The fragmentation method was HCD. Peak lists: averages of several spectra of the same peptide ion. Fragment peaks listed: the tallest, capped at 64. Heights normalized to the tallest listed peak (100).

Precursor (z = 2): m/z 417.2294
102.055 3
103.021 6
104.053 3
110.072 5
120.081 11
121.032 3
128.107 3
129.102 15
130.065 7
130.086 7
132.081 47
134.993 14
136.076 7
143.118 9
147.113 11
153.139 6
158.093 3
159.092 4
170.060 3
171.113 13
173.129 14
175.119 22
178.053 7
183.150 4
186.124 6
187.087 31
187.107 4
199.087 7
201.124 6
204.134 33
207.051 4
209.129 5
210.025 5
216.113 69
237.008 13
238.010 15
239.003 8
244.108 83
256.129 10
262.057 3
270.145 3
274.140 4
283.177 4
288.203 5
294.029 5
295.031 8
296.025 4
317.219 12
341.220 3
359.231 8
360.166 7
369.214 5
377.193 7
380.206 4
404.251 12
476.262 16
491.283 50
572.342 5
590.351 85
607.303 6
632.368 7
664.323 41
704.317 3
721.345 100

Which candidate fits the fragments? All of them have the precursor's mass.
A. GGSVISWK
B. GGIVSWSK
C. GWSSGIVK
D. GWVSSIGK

(D)

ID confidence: 99%
Peak identities: 147.113 y1, 204.134 y2, 317.219 y3, 404.251 y4, 491.283 y5, 590.351 y6, 244.108 b2, 129.102 y1-H2O, 130.086 y1-NH3, 186.124 y2-H2O, 187.107 y2-NH3, 572.342 y6-H2O, 380.206 y7-NH3++, 216.113 a2, 143.118 int IG-CO, 171.113 int IG, 173.129 int SI-CO, 201.124 int SI, 256.129 int VSS-H2O, 274.140 int VSS, 159.092 imm W